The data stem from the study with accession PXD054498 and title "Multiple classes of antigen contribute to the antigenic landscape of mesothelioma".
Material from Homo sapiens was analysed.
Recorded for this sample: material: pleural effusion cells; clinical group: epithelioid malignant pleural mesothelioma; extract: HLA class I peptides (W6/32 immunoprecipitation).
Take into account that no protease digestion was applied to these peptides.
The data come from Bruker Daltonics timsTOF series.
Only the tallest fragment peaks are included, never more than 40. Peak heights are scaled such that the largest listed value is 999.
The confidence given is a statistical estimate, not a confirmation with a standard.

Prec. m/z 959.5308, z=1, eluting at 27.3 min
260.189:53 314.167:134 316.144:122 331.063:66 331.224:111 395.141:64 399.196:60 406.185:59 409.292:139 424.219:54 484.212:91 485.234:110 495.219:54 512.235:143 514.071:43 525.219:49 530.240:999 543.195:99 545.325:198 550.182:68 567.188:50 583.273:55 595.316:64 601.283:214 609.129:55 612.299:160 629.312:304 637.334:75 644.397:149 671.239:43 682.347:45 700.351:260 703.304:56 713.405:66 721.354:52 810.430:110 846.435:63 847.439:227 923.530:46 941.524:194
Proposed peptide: SEVVDVAKL
ID confidence: 99%
Next best: none in contention
Calculated mass: 958.5335 Da | Precursor mass error: -10.4 ppm | Protein match: Unconventional myosin-X (MYO10, Q9HD67) | Protein positions: 2024-2032 | Order taken from the database: S1-V3, K8-L9
Explained peaks: y2 260.189; y3 331.224; y5 545.325; y6 644.397; b3 316.144; b5 530.240; b6 629.312; b7 700.351; b5-18 512.235; b7-18 682.347; b8-18 810.430; parent-18 941.524; int(VVD) 314.167